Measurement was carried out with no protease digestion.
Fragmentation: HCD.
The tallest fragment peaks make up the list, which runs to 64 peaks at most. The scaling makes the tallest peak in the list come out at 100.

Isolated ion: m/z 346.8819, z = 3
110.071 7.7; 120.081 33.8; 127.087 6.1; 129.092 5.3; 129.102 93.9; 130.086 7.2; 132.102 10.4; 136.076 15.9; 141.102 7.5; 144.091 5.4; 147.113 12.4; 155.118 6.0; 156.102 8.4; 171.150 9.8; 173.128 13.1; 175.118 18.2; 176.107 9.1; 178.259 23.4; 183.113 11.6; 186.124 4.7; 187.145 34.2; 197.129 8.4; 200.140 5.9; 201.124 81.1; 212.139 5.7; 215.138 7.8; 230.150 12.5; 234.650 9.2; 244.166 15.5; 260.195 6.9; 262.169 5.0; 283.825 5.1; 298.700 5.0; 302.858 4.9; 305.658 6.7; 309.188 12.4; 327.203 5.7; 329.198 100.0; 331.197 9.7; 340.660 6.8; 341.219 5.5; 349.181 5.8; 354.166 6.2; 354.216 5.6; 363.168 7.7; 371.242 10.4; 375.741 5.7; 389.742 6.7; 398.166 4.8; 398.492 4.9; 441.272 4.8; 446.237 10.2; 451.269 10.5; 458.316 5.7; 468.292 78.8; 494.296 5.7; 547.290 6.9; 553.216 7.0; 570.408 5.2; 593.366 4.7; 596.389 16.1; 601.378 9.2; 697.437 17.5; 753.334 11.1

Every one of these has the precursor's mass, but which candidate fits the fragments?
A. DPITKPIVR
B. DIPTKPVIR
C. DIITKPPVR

Answer: C (DIITKPPVR). The counts of b and y ions that match are 1 for A, 1 for B and 8 for C.

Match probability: 99%
Fragment matches: 175.118 y1+, 186.124 y3++, 201.124 a2+, 234.650 y4++, 298.700 y5++, 327.203 internal-TKP, 354.216 y3-NH3+, 371.242 y3+, 451.269 y4-NH3+, 468.292 y4+, 596.389 y5+, 697.437 y6+